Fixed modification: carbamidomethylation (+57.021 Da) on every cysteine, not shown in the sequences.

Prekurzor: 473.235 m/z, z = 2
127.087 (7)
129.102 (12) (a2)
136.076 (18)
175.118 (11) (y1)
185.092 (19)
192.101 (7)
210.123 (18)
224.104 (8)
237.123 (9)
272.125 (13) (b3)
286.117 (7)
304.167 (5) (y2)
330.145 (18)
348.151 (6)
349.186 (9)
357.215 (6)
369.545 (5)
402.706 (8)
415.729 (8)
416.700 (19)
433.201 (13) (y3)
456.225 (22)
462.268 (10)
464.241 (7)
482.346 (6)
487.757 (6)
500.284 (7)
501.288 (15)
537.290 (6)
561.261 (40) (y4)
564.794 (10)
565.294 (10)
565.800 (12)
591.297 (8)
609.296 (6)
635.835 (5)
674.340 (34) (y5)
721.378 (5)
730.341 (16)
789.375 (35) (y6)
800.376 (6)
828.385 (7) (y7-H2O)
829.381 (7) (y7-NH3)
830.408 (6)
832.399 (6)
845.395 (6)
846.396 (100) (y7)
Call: VGDLQEER 99%
Formula: C38H64N12O16 | Monoisotopic mass: 944.4563 Da | Share of listed intensity explained: 44% | Protein match: Acyl-CoA synthetase family member 3 (Acsf3, D3ZUX7) | Location: 173-180 | Organism: Rattus norvegicus | Measured neutral mass: 944.455 Da

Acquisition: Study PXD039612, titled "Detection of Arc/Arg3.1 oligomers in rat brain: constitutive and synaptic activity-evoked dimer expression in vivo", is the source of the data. The specimen is from Rattus norvegicus. Proteolysis: trypsin. How were the spectra acquired? On Orbitrap Exploris 480, using HCD.